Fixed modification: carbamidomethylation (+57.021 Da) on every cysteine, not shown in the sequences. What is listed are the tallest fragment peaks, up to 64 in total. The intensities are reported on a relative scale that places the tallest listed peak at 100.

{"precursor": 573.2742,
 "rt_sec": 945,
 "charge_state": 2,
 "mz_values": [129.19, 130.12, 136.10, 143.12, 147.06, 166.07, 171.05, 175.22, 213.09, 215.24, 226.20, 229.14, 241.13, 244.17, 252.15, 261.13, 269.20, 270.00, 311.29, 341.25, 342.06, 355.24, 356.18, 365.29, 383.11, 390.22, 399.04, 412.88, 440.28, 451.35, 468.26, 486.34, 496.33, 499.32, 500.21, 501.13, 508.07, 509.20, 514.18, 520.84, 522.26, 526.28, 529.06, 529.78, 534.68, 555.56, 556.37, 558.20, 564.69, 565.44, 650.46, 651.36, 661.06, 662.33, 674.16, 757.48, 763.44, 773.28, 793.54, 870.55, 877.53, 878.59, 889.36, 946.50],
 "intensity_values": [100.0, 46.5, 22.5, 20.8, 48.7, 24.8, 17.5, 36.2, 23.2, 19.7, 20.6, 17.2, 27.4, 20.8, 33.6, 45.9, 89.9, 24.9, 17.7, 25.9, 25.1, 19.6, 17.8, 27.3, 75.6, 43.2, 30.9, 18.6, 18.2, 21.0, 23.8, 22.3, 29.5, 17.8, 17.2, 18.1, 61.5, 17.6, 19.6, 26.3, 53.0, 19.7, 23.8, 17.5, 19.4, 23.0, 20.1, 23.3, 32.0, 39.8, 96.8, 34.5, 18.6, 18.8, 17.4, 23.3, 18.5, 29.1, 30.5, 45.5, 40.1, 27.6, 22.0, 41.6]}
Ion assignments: y1 +K (147.06), y2 +N (261.13), y3 +E (390.22), y5 +PY (650.46), y6 +I (763.44), y7 +N (877.53), y8++ +H (508.07), b2 +MH (269.20), b3 +N (383.11), b4 +I (496.33), y1-H2O (129.19), y2-NH3 (244.17), b3-H2O (365.29), a2 (241.13), a3 (355.24), precursor-H2O++ (564.69), immonium Y (136.10), y5 isotope (651.36), y7 isotope (878.59)
What it could be:
1. MHNIPYENK [99%]
Mods: none; Monoisotopic mass: 1144.5335 Da; Matched intensity: 44%; Source protein: Failed axon connections protein (A0A913XQ18); Protein positions: 90-98; Species: Exaiptasia diaphana; Precursor neutral mass: 1144.534 Da

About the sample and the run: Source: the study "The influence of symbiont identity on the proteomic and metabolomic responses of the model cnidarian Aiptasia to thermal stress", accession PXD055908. The sample was prepared from Exaiptasia diaphana. Sample conditions: material: host tissue fraction (symbionts removed). The peptides come from proteins digested with trypsin. Precursors were fragmented using HCD; instrument: Orbitrap Fusion Lumos. Fragment tolerance: 0.5 m/z.